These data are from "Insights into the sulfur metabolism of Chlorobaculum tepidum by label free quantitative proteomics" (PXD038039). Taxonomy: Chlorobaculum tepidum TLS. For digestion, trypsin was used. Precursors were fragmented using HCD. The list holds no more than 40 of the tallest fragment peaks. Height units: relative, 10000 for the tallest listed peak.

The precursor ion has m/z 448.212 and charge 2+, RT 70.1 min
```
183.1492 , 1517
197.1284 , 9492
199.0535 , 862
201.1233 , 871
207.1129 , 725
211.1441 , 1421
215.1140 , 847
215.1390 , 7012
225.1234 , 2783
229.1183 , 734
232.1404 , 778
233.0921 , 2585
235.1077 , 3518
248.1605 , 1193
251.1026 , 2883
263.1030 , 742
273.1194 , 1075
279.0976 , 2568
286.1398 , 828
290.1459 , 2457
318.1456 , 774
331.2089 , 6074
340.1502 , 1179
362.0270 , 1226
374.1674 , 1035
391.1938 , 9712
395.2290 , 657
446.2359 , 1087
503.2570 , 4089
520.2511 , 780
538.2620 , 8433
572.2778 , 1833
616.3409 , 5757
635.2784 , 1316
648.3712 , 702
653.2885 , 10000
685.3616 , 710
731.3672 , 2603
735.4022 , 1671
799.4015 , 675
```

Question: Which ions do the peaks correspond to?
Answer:
y2 +DR: 290.1459
y3 +T: 391.1938
y4 +F: 538.2620
y5 +D: 653.2885
y2-NH3: 273.1194
y3-NH3: 374.1674
y4-H2O: 520.2511
y5-H2O: 635.2784
y5-H2O^2+: 318.1456
b2-H2O: 225.1234
b3-H2O: 340.1502
a2: 215.1390
int LD-CO: 201.1233
int LD: 229.1183
int DF-CO: 235.1077
int DF: 263.1030

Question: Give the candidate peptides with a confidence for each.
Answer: ELDFTDR
Estimated confidence: 99%
Another precursor seems to contribute: YDLGDVGR, 2+, precursor 447.72. Ions: y2 232.1404, b2 279.0976, y3 331.2089, y4 446.2359, y5 503.2570, y6 616.3409, y7 731.3672